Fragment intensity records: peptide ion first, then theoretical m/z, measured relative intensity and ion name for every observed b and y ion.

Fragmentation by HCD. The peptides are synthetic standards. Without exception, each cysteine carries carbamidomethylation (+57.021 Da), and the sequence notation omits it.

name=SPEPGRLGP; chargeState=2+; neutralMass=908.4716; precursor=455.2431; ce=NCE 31
Mz 596.35 Int 999 y6
Mz 725.39 Int 230 y7
Mz 185.09 Int 210 b2
Mz 298.68 Int 100 y6^2
Mz 314.13 Int 100 b3
Mz 411.73 Int 60 y8^2
Mz 499.30 Int 60 y5
Mz 116.07 Int 50 y1
Mz 173.09 Int 40 y2
Mz 822.45 Int 30 y8

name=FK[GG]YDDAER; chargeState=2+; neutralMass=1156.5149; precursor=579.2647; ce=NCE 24
Mz 768.32 Int 999 y6
Mz 390.21 Int 250 b2
Mz 505.73 Int 230 y7^2
Mz 605.25 Int 150 y5
Mz 375.20 Int 80 y3
Mz 490.23 Int 80 y4
Mz 553.28 Int 60 b3
Mz 175.12 Int 50 y1
Mz 783.33 Int 50 b5
Mz 1010.45 Int 40 y7
Mz 304.16 Int 20 y2
Mz 668.30 Int 20 b4
Mz 983.41 Int 20 b7
Mz 854.37 Int 10 b6

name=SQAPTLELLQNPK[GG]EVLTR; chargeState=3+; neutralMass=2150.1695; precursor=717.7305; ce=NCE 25
Mz 933.03 Int 999 y15^2
Mz 216.10 Int 639 b2
Mz 968.55 Int 559 y16^2
Mz 287.14 Int 380 b3
Mz 956.55 Int 170 y7
Mz 478.78 Int 140 y7^2
Mz 1070.60 Int 110 y8
Mz 535.80 Int 70 y8^2
Mz 1198.65 Int 70 y9
Mz 777.44 Int 60 y12^2
Mz 617.36 Int 50 y5
Mz 712.91 Int 50 y11^2
Mz 833.98 Int 50 y13^2
Mz 389.25 Int 40 y3
Mz 488.32 Int 40 y4
Mz 656.37 Int 40 y10^2
Mz 884.50 Int 40 y14^2
Mz 1311.74 Int 40 y10
Mz 276.17 Int 30 y2
Mz 599.83 Int 30 y9^2
Mz 175.12 Int 20 y1
Mz 598.32 Int 20 b6
Mz 727.36 Int 20 b7
Mz 840.45 Int 20 b8
Mz 1424.82 Int 20 y11
Mz 859.50 Int 10 y6
Mz 953.53 Int 10 b9

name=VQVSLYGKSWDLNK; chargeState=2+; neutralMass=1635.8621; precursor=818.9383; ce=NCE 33
Mz 228.13 Int 999 b2
Mz 1310.67 Int 310 y11
Mz 1110.56 Int 300 y9
Mz 947.49 Int 290 y8
Mz 1409.74 Int 230 y12
Mz 762.38 Int 190 y6
Mz 261.16 Int 160 y2
Mz 327.20 Int 150 b3
Mz 1223.64 Int 120 y10
Mz 705.37 Int 110 y12^2
Mz 374.24 Int 100 y3
Mz 489.27 Int 90 y4
Mz 147.11 Int 80 y1
Mz 655.84 Int 80 y11^2
Mz 675.35 Int 80 y5
Mz 414.23 Int 70 b4
Mz 890.47 Int 50 y7
Mz 1263.64 Int 50 b11
Mz 769.40 Int 40 y13^2
Mz 527.32 Int 30 b5
Mz 555.78 Int 30 y9^2
Mz 612.32 Int 30 y10^2
Mz 690.38 Int 20 b6
Mz 962.53 Int 20 b9
Mz 875.50 Int 10 b8
Mz 1490.76 Int 10 b13

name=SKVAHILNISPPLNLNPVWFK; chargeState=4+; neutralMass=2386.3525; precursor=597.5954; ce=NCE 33
Mz 676.38 Int 999 y5
Mz 532.32 Int 480 b10^2
Mz 790.42 Int 370 y6
Mz 480.26 Int 330 y3
Mz 580.84 Int 310 b11^2
Mz 1063.63 Int 290 b10
Mz 488.80 Int 210 b9^2
Mz 629.37 Int 190 b12^2
Mz 432.26 Int 180 b8^2
Mz 338.69 Int 170 y5^2
Mz 742.93 Int 160 b14^2
Mz 294.18 Int 150 y2
Mz 1017.55 Int 130 y8
Mz 903.51 Int 120 y7
Mz 147.11 Int 110 y1
Mz 579.33 Int 110 y4
Mz 636.38 Int 110 b6
Mz 685.91 Int 110 b13^2
Mz 863.51 Int 110 b8
Mz 976.59 Int 110 b9
Mz 533.32 Int 90 b15^3
Mz 749.47 Int 80 b7
Mz 509.28 Int 60 y8^2
Mz 216.13 Int 50 b2
Mz 355.21 Int 50 b10^3
Mz 662.87 Int 50 y11^2
Mz 315.20 Int 20 b3
Mz 375.24 Int 20 b7^2
Mz 387.56 Int 20 b11^3
Mz 799.47 Int 20 b15^2
Mz 262.15 Int 10 b5^2